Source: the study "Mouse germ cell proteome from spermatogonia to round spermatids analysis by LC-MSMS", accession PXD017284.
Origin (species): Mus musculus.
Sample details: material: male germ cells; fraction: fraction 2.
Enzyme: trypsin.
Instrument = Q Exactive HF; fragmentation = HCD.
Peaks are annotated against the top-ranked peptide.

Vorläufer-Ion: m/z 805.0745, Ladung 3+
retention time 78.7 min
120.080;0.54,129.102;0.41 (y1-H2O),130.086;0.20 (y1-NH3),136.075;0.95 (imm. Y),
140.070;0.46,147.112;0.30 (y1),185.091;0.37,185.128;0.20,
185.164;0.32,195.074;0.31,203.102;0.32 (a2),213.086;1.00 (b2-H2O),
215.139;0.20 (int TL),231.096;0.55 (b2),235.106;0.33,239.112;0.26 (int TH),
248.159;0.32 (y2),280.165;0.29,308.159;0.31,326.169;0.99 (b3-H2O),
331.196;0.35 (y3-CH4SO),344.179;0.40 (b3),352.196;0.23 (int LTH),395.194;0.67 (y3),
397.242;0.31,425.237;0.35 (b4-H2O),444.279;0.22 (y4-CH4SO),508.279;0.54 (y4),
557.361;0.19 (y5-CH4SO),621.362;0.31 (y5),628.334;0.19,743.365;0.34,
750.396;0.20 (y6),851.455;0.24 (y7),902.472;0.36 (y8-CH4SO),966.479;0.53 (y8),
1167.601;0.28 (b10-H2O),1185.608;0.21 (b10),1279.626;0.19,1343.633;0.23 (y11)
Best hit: ETLVYLTHLDYVDTEIIM[+15.9949]TK
ID confidence: confident
Modified residues: oxidation on M18; Elemental formula: C109H173N23O36S; Precursor mass error: -4.9 ppm; Intensity explained: 72%; Bonds covered: 12 of 19; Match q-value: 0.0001; From protein: Exportin-1 (Xpo1, Q6P5F9); Protein positions: 459-478; Protein's organism: Mus musculus; Precursor neutral mass: 2412.202 Da; Residues whose order the peaks leave open: E1-T2, V4-L9, Y11-V12